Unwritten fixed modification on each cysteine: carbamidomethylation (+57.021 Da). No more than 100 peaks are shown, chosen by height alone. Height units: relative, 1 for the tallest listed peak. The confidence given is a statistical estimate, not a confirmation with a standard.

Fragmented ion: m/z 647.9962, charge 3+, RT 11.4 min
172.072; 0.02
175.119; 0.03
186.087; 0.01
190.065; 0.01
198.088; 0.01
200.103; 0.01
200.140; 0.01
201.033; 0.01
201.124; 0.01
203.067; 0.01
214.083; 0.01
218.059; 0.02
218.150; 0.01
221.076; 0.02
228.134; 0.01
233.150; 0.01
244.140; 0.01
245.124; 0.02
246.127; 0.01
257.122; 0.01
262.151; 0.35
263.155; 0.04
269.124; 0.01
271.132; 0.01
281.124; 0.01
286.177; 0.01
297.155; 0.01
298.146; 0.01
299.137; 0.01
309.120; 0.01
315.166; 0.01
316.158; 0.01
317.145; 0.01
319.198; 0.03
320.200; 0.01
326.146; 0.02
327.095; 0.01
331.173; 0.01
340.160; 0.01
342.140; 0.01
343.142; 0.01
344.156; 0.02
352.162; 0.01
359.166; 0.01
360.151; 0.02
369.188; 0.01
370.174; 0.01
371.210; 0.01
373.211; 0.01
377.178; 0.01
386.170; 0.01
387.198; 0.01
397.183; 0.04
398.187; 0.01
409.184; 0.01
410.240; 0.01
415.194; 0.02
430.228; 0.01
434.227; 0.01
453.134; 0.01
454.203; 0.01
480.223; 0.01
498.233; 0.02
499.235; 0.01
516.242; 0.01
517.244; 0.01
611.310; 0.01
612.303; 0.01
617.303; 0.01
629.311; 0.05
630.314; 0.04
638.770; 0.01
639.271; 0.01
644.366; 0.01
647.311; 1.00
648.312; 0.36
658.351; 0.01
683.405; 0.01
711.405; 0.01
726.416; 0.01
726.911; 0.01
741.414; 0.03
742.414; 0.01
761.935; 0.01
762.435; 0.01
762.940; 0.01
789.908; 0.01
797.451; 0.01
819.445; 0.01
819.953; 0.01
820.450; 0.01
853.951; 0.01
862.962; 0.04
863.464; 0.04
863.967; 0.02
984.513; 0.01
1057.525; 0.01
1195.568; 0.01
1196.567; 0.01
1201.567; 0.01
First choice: GCSDASERPIKPPLSEAK [good, 90%]
PTMs: only the fixed ones
Molecular formula: C81H136N24O29S
Theoretical neutral mass: 1940.9626 Da
Precursor mass error: +2.2 ppm
Explained intensity: 11%
From protein: hexokinase (HK1, A0A8U0NI37)
Residues whose order the peaks leave open: G1-C2, S6-K11, P13-L14, S15-E16, A17-K18
Ions assigned: 190.065 [a2] | 200.140 [y2-18] | 201.124 [y2-17] | 218.059 [b2] | 218.150 [y2] | 371.210 [y7^2+] | 434.227 [y4] | 644.366 [y6] | 726.416 [y13^2+] | 726.911 [y13^2+ M+1] | 741.414 [y7] | 742.414 [y7 M+1] | 761.935 [y14^2+] | 762.435 [y14^2+ M+1] | 762.940 [y14^2+ M+2] | 819.445 [y15^2+] | 819.953 [y15^2+ M+1] | 820.450 [y15^2+ M+2] | 853.951 [y16-18^2+] | 862.962 [y16^2+] | 863.464 [y16^2+ M+1] | 863.967 [y16^2+ M+2] | 1201.567 [b11]

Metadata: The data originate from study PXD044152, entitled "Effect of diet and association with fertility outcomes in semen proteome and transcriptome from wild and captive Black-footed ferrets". Organism: Mustela nigripes. Conditions of this sample: material: semen (pooled by diet group); method: C18 nanoLC 60 min, Orbitrap Exploris 480, data-dependent acquisition. Digestion was done with trypsin.